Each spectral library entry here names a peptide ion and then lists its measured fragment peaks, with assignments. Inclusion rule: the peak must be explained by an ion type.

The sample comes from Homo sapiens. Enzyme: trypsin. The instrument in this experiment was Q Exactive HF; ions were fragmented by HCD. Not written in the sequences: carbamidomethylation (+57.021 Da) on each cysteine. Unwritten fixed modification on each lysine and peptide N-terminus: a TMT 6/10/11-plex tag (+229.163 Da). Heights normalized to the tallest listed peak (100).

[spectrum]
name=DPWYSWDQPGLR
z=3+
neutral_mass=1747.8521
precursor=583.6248
M/Z|Intensity|assignment
958.47|12|y8
878.42|6|b5
871.44|8|y7
860.41|9|b5-18
791.39|14|b4
763.40|14|a4
685.36|23|y6
628.33|40|b3
600.33|39|a3
570.34|32|y5
553.31|18|y5-17
442.28|41|y4
442.25|25|b2
425.25|21|y4-17
345.22|8|y3
345.20|58|b1
284.14|4|PW internal
274.12|7|SW internal
268.17|8|PGL internal
256.14|5|PW-28 internal
246.12|11|SW-28 internal
244.09|4|DQ internal
230.17|40|cleaved tag
175.12|26|y1
159.09|65|immonium W
158.09|8|y1-17
155.08|11|PG internal
136.08|100|immonium Y
Reliability: almost certain

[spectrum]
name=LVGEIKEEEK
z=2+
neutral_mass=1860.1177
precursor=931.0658
M/Z|Intensity|assignment
1518.88|8|y9
1485.85|3|b9
1419.81|13|y8
1356.81|6|b8
1328.82|3|a8
1233.74|4|y6
1227.77|6|b7
1120.66|9|y5
1098.73|6|b6
763.40|8|y4
759.94|5|y9^2
743.43|3|b9^2
741.47|8|b5
713.47|3|a5
710.41|5|y8^2
678.91|4|b8^2
634.36|10|y3
628.39|20|b4
617.38|5|y6^2
614.39|3|b7^2
600.39|11|a4
505.32|11|y2
499.34|6|b3
487.31|3|y2-18
442.32|17|b2
414.33|6|a2
376.28|22|y1
343.25|39|b1
315.26|19|a1
230.17|100|cleaved tag
Reliability: almost certain

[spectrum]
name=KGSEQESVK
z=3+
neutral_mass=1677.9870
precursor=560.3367
M/Z|Intensity|assignment
1117.62|7|b6
1092.57|13|y8
988.58|5|b5
860.52|7|b4
832.53|6|a4
819.48|8|y5
802.45|12|y5-17
691.42|16|y4
652.37|6|b8^2
602.83|21|b7^2
593.83|11|b7-18^2
587.43|7|b1
562.38|30|y3
554.66|6|precursor-17^3
494.79|16|b5^2
475.34|17|y2
430.77|24|b4^2
376.28|48|y1
366.24|11|b3^2
322.73|5|b2^2
230.17|100|cleaved tag
Reliability: almost certain